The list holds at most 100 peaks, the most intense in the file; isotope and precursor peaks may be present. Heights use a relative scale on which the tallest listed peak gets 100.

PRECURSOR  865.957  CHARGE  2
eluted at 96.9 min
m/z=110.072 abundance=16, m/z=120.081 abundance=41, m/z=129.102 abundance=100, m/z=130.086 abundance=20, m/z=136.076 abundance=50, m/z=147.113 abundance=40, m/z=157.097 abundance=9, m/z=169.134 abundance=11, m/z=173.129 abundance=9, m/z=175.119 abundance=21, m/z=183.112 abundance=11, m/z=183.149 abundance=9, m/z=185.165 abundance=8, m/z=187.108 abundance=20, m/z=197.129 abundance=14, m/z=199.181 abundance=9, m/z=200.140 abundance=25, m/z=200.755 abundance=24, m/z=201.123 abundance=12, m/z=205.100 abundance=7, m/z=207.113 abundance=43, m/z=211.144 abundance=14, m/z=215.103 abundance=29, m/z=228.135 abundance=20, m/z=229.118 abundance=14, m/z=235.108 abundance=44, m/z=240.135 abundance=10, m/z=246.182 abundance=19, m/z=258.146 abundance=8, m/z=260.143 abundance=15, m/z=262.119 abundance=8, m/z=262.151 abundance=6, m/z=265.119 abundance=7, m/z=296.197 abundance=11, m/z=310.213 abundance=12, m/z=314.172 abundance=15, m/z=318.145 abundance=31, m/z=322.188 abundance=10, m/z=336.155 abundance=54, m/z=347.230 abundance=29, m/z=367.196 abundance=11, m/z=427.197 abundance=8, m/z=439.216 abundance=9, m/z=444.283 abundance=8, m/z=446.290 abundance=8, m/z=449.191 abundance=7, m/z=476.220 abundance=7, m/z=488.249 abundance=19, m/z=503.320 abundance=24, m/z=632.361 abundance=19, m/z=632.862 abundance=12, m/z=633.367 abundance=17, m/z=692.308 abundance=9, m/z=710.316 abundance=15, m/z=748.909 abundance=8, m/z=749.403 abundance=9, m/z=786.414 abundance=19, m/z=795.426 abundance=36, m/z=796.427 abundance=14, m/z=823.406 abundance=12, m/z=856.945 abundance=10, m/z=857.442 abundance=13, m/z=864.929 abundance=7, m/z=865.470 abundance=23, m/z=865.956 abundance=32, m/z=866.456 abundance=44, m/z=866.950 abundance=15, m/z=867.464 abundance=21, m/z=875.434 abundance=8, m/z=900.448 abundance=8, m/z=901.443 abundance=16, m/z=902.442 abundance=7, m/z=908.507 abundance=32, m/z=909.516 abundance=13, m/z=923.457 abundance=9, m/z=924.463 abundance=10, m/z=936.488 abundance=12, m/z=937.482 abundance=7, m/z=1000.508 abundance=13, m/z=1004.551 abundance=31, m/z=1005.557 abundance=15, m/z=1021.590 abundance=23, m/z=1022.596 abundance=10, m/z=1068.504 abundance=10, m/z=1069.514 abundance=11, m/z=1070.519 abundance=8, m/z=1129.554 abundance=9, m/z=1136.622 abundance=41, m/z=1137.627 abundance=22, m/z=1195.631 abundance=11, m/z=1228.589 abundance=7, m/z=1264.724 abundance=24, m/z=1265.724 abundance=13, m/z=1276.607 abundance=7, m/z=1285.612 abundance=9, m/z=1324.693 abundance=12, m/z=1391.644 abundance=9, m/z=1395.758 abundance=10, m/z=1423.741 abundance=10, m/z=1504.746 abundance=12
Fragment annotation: 147.113 is y1 +K; 246.182 is y2 +V; 347.230 is y3 +T; 503.320 is y5 +GV; 632.361 is y6 +E; 795.426 is y7 +Y; 908.507 is y8 +L; 1021.590 is y9 +L; 1136.622 is y10 +D; 1264.724 is y11 +K; 1395.758 is y12 +M; 748.909 is y13++ +T; 235.108 is b2 +AY; 336.155 is b3 +T; 710.316 is b6 +MKD; 823.406 is b7 +L; 936.488 is b8 +L; 1228.589 is b10 +YE; 1285.612 is b11 +G; 129.102 is y1-H2O; 130.086 is y1-NH3; 318.145 is b3-H2O; 449.191 is b4-H2O; 692.308 is b6-H2O; 207.113 is a2; 856.945 is precursor-H2O++; 857.442 is precursor-NH3++; 865.956 is precursor++; 157.097 is int GV; 173.129 is int VT-CO; 183.112 is int VT-H2O; 201.123 is int VT; 229.118 is int DL; 240.135 is int GVT-H2O; 258.146 is int GVT; 260.143 is int MK; 265.119 is int YT; 476.220 is int TMKD; 136.076 is imm(Y); 796.427 is y7 M+1; 866.456 is precursor++ M+1; 909.516 is y8 M+1; 1022.596 is y9 M+1; 1137.627 is y10 M+1; 1265.724 is y11 M+1
Candidates:
1. AYTMKDLLYEGVTVK (99%)
PTMs: none
Elemental formula: C79H127N17O24S
Calculated monoisotopic mass: 1729.8961 Da
Intensity explained: 57%
Bonds covered: 13 of 14
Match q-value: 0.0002
From protein: 86 kDa early-staged encapsulation inducing protein (enp-6, Q9Y1W5)
Organism: Tenebrio molitor

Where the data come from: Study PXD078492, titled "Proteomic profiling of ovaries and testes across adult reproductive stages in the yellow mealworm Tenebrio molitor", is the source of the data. Sampled organism(s): Tenebrio molitor. Sample conditions: material: ovary; time: 1 days post-eclosion. Digestion was done with trypsin. MS/MS on Q Exactive HF, fragmentation by HCD.